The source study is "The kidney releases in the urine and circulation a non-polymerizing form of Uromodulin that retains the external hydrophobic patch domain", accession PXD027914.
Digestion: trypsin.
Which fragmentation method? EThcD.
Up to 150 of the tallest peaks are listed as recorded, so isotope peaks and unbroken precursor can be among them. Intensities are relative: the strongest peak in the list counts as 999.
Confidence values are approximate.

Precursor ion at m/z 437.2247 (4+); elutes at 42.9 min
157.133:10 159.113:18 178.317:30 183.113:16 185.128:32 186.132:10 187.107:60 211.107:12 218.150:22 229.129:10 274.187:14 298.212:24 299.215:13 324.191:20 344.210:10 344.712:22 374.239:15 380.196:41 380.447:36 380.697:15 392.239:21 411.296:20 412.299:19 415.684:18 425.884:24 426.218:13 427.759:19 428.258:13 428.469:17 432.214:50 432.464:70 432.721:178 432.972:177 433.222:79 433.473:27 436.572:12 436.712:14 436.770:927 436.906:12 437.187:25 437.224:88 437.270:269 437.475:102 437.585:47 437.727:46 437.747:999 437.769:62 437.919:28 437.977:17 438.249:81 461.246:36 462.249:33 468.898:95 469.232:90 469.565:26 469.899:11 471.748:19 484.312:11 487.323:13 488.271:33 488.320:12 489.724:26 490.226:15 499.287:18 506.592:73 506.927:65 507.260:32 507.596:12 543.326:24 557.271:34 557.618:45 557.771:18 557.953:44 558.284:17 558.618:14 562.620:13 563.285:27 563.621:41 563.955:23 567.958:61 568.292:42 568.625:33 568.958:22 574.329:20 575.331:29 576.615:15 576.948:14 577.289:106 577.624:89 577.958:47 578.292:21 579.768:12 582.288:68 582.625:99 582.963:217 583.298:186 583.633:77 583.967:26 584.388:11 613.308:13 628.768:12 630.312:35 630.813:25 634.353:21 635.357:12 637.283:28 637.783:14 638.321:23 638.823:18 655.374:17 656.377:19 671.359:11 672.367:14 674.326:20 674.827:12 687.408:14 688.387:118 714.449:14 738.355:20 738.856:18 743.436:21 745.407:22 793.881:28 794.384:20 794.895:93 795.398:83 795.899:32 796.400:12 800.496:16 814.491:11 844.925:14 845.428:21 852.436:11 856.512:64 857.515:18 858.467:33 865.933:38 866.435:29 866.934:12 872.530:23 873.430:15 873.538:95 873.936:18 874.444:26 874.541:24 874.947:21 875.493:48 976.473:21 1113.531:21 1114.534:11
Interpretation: EVIENLC[Carbamidomethyl]THHPQLR, 99%
Mods: carbamidomethylation on C7
Molecular formula: C74H120N24O23S
Error: +1.0 ppm
Intensity explained: 26%
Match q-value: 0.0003
Observed mass: 1744.870 Da
Stretches of unproven order: E1-V2, N5-T8, H10-P11
Ions assigned:
y10++: 638.321
y10+++: 425.884
y11+++: 468.898
y12+++: 506.592
y12++++: 380.196
z5: 634.353
z10++: 630.312
c4: 488.271
c8: 976.473
c9: 1113.531
c9++: 557.271
c11++: 674.326
c12++: 738.355
c13++: 794.895
z5+H: 635.357
b2-H2O: 211.107
b3-H2O: 324.191
parent-H2O++++: 432.721
parent++++: 437.224
parent+++: 582.625
y12++++ iso1: 380.447
y12++++ iso2: 380.697
y10+++ iso1: 426.218
parent-H2O++++ iso1: 432.972
parent-H2O++++ iso2: 433.222
parent-H2O++++ iso3: 433.473
parent++++ iso1: 437.475
parent++++ iso2: 437.727
y11+++ iso1: 469.232
y11+++ iso2: 469.565
y11+++ iso3: 469.899
y12+++ iso1: 506.927
y12+++ iso2: 507.260
y12+++ iso3: 507.596
c9++ iso1: 557.771
z10++ iso1: 630.813
y10++ iso1: 638.823
c11++ iso1: 674.827
c12++ iso1: 738.856
c13++ iso1: 795.398
c13++ iso2: 795.899
c13++ iso3: 796.400
c9 iso1: 1114.534